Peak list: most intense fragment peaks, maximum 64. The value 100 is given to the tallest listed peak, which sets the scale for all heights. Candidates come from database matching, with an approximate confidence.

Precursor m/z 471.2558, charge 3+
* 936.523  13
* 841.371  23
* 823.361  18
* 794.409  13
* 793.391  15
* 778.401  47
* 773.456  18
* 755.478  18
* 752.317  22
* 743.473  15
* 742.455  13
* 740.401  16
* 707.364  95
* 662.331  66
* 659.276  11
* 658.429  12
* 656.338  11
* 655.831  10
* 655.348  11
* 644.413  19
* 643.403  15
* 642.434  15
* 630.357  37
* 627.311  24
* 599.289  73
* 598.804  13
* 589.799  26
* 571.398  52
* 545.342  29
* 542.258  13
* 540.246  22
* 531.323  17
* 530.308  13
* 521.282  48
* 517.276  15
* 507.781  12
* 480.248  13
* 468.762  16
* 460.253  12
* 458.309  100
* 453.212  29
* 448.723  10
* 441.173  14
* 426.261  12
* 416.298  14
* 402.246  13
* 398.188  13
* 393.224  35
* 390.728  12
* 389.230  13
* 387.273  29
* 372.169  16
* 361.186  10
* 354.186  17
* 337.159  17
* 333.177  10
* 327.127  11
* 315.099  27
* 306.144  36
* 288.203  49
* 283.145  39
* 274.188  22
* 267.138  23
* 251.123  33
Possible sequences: {"SHSEVETAIALVR": "99%"}
Elemental formula: C60H102N18O21
Calculated mass: 1410.7467 Da
Precursor mass error: -0.8 ppm
Bond coverage: 8 of 12
Source protein: Non-ribosomal peptide synthetase/polyketide synthase (MXAN_3779, Q1D5W2)
Location: 4108-4120
Taxon: Myxococcus xanthus
Fragment annotation: 274.19 is y2; 387.27 is y3; 441.17 is b4; 453.21 is int HSEV; 458.31 is y4; 540.25 is b5; 571.40 is y5; 642.43 is y6; 743.47 is y7; 752.32 is b7-H2O; 823.36 is b8-H2O; 841.37 is b8

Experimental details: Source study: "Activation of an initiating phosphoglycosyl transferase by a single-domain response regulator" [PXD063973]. Source organism: Myxococcus xanthus DK 1622. Proteins were cut into peptides with trypsin. The mass spectrometer used was Orbitrap Exploris 480, with HCD as the fragmentation method.